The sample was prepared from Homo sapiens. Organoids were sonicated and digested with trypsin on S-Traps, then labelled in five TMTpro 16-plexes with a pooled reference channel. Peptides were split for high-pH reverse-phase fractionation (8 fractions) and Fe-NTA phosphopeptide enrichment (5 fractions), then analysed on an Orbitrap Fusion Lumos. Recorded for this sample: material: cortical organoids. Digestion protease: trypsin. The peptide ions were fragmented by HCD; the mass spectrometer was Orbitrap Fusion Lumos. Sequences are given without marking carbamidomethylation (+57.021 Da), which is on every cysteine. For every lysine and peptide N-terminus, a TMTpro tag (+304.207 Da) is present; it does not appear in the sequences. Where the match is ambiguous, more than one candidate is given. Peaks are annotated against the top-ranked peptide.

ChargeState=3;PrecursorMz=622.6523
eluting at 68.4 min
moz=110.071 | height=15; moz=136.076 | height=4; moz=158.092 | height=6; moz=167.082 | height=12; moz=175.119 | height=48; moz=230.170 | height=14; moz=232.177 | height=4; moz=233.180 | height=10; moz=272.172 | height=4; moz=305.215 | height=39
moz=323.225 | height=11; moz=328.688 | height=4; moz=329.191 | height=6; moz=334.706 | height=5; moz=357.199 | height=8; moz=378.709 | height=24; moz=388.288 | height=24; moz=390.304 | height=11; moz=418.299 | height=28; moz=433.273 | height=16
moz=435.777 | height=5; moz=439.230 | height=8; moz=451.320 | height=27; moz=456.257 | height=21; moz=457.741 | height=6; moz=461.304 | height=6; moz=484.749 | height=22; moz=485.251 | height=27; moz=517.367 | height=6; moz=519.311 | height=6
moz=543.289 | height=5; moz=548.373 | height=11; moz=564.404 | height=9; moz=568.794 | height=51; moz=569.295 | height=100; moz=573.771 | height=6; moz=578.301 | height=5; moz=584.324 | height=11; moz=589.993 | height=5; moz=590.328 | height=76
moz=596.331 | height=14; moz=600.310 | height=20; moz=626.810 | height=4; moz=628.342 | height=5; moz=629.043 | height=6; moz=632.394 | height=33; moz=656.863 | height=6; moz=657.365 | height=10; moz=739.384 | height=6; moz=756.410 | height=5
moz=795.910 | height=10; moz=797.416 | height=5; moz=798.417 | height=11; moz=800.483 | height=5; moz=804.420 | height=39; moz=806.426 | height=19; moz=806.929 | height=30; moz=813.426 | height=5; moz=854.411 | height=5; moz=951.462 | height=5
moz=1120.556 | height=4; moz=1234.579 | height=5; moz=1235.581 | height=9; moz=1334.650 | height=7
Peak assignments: y1-NH3 158.09, y1 175.12, cleaved tag 305.22, y7^2 378.71, a1 390.30, b1 418.30, y4-NH3 439.23, y4 456.26, y9^2 484.75, b2 517.37, y5 543.29, y11-H3PO4^2 568.79, precursor-H3PO4^3 589.99, y6 600.31, b3 632.39, b10-H3PO4^2 656.86, b10-H3PO4^2+i 657.37, y7-NH3 739.38, y7 756.41, b5-H3PO4 800.48, y8-NH3 854.41, y9-NH3 951.46
Proposed peptide: LVDVS[+79.9663]PDRGSPPSR
Probability: 0.99
Elemental formula: C70[13C]7H130N21[15N]2O28P
Calculated monoisotopic mass: 1864.9369 Da
Error: -1.0 ppm
Explained intensity: 38%
Bonds covered: 9 of 13
Protein: G2 and S phase-expressed protein 1 (GTSE1, Q9NYZ3)
Stretches of unproven order: V4-S5, P6-D7, P11-S13